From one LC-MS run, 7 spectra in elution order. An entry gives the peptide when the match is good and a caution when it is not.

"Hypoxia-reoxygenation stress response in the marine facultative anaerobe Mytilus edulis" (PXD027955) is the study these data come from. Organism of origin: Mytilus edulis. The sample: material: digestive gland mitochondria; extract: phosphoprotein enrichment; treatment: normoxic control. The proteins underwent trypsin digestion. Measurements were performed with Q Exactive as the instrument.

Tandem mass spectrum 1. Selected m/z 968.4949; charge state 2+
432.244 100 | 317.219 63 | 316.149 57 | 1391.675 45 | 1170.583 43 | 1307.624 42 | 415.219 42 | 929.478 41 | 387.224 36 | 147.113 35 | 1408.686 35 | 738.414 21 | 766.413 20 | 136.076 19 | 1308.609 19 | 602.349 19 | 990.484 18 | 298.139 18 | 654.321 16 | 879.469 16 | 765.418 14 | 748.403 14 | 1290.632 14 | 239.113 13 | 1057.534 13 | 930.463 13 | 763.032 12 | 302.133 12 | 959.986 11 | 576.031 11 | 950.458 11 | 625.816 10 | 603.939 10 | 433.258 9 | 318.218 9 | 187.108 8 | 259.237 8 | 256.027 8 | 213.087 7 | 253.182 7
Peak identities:
136.076 immonium Y
147.113 y1
239.113 int. TH
298.139 b3-H2O
302.133 int. SDV
316.149 b3
317.219 y3
387.224 a4
415.219 b4
432.244 y4
602.349 y6
654.321 y11^2
738.414 a7
748.403 b7-H2O
765.418 y7
766.413 b7
879.469 y8
929.478 b8
959.986 prec-NH3^2
990.484 y9-NH3
1057.534 b9
1170.583 y10
1290.632 y11-NH3
1307.624 y11
1391.675 b12
1408.686 y12
Suggested sequence: LSDVLTHYQNYGLN(deam)GLK
Chance of being right: 99%
Calculated monoisotopic mass: 1934.9738 Da; Intensity explained: 85%; Neutral mass: 1934.975 Da

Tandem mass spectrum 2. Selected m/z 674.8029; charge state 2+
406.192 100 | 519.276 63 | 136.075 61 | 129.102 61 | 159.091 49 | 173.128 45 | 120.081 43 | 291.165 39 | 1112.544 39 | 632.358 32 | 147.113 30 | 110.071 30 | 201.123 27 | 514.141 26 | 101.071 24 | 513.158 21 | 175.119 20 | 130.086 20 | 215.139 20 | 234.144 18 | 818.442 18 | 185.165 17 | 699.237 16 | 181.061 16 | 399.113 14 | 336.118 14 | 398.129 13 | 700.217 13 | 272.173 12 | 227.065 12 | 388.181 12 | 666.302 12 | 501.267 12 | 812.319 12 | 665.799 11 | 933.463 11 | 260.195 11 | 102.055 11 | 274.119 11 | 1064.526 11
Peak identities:
101.071 a1
129.102 y1-H2O
130.086 y1-NH3
147.113 y1
159.091 immonium W
227.065 b2-NH3
234.144 y2
291.165 y3
388.181 y4-H2O
398.129 b4-H2O
399.113 b4-NH3
406.192 y4
501.267 y5-H2O
513.158 b5-H2O
514.141 b5-NH3
519.276 y5
632.358 y6
665.799 prec-H2O^2
666.302 prec-H2O^2 iso1
699.237 b6-H2O
700.217 b6-NH3
812.319 b7-H2O
818.442 y7
933.463 y8
Suggested sequence: QDGDDWILN(deam)GSK
Chance of being right: 99%
Calculated monoisotopic mass: 1347.5943 Da; Intensity explained: 62%; Neutral mass: 1347.591 Da

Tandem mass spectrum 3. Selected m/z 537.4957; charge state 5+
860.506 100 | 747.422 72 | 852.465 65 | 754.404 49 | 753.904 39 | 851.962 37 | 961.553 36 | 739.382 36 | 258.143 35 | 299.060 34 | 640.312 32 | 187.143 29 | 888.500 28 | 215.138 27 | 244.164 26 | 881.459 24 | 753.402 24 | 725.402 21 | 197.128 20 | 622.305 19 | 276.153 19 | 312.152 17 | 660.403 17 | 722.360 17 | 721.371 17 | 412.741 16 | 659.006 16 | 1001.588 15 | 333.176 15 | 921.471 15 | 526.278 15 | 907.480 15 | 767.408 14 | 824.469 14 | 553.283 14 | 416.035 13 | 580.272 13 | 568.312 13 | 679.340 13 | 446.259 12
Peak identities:
258.143 y2-H2O
276.153 y2
312.152 int. PVD
568.312 y14^3
721.371 b8-H2O
722.360 b8-NH3
739.382 b8
753.904 y12^2
754.404 y12^2 iso1
824.469 a9
851.962 y14^2
852.465 b9
888.500 y7
907.480 y15-NH3^2
1001.588 y8
Suggested sequence: VNGRPGASLQPVDFDKIKEELIEK via the M+1 peak
Chance of being right: 90%
Calculated monoisotopic mass: 2681.4388 Da; Intensity explained: 39%; Protein match: pyruvate carboxylase (MEDL_25754, A0A8S3RTJ0); Residues: 1029-1052; Neutral mass: 2682.442 Da (M+1 peak)

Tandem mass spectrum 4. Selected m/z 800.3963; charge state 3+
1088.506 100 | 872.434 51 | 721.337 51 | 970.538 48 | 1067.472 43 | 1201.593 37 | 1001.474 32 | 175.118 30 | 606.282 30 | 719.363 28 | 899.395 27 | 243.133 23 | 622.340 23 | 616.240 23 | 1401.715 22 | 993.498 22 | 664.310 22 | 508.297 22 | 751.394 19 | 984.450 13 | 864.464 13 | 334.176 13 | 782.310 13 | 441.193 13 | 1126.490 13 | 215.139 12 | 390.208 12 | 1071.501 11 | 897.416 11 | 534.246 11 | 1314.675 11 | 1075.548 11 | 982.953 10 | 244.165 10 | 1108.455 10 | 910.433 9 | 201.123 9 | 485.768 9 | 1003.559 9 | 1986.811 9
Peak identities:
175.118 y1
390.208 y3
606.282 y5
719.363 y6
Suggested sequence: HPSVVSSC(cam)NLELENLITDTNR via the M+1 peak
Chance of being right: 80%
Also possible: other - 20%
Neutral mass: 2398.167 Da (M+1 peak)

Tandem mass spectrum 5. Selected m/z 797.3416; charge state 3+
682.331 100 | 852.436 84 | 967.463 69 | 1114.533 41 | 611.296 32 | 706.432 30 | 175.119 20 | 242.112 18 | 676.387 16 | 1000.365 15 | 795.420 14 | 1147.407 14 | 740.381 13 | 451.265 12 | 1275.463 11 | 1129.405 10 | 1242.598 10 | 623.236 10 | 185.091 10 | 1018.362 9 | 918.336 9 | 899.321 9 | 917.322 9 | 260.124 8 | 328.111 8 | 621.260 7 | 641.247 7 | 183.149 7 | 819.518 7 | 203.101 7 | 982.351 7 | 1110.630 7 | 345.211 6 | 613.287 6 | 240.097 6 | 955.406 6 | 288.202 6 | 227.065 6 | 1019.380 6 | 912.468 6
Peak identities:
175.119 y1
227.065 b2-H2O
242.112 int. TAS-H2O
260.124 int. TAS
288.202 y2
328.111 b3-H2O
451.265 y3
611.296 y4
613.287 y10-NH3^2
623.236 b6-H2O
641.247 b6
682.331 y5
795.420 y6
852.436 y7
899.321 b8-H2O
917.322 b8
967.463 y8
1000.365 b9-H2O
1018.362 b9
1114.533 y9
1129.405 b10-H2O
1147.407 b10
1242.598 y10
1275.463 b11
Suggested sequence: EDTASHM(ox)ETEQFDGIAC(cam)YLR via the M+1 peak
Chance of being right: 99%
Calculated monoisotopic mass: 2387.9998 Da; Intensity explained: 78%; Protein match: Uncharacterized protein (MEDL_44319, A0A8S3TJ10); Residues: 312-331; Neutral mass: 2389.003 Da (M+1 peak)

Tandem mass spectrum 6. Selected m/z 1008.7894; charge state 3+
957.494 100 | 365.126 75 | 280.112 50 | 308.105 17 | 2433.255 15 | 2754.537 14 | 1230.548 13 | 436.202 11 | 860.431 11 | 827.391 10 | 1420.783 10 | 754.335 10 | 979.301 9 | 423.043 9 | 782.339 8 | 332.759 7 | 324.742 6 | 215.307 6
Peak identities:
280.112 a2
308.105 b2
365.126 b3
860.431 y7
957.494 y8
1230.548 y21^2
Suggested sequence: C(cam)FGVTPADQDN(deam)IGDFEYHPPQGFHFK
Chance of being right: 30%
Also possible: C(cam)FGVTPADQDNIGDFEYHPPQGFHFK via the M+1 peak - 25%; C(cam)FGVTPADQ(deam)DNIGDFEYHPPQGFHFK - 5%; other - 40%
The extra dalton could be deamidation or an isotope peak.
Neutral mass: 3023.346 Da

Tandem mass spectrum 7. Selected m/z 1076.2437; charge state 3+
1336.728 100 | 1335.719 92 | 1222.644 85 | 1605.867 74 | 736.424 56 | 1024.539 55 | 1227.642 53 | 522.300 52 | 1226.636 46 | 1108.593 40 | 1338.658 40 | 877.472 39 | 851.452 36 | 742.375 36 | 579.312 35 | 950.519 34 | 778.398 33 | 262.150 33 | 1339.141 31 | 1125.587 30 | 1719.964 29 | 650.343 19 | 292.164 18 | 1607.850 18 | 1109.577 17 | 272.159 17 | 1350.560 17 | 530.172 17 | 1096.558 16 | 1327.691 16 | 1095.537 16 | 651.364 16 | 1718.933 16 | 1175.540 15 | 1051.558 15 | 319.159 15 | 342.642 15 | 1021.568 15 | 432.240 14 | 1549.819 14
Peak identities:
272.159 b3
522.300 y4
736.424 y6
742.375 b8
851.452 y7
950.519 y8
1021.568 y9
1095.537 b12
1108.593 y10
1222.644 y11
1335.719 y12
1336.728 y12 iso1
1605.867 y15
1718.933 y16
Suggested sequence: SALAEGNVNPAAVGGVVIGNVLNSAVDTIYIAR via the M+2 peak
Chance of being right: 85%
Also possible: other - 15%
Calculated monoisotopic mass: 3223.7201 Da; Intensity explained: 50%; Protein match: ACAA2 (MEDL_11755, A0A8S3QVF9); Residues: 56-88; Neutral mass: 3225.709 Da (M+2 peak)